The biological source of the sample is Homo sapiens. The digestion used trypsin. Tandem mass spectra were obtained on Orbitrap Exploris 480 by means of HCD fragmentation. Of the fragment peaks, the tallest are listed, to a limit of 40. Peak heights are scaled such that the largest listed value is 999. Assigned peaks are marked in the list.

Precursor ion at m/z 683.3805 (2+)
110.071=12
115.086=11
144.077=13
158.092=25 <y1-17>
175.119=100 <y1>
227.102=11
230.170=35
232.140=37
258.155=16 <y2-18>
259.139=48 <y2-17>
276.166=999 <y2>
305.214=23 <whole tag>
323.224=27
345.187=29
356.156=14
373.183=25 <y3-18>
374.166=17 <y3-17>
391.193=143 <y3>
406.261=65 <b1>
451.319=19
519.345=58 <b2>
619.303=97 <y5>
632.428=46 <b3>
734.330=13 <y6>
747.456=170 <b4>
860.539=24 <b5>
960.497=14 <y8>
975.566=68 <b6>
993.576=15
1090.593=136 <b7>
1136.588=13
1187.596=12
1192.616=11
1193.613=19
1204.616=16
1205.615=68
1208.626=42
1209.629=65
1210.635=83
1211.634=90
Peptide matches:
* [+304.2071]-TLLDIDN[+0.9840]TR, very strong, 99%
Molecular formula: C52[13C]7H101N13[15N]2O21
Precursor mass error: -0.6 ppm
Bond coverage: 8 of 8
Protein: Keratin, type I cytoskeletal 9 (KRT9, P35527)
Protein positions: 225-233
Species: Homo sapiens
Precursor neutral mass: 1364.746 Da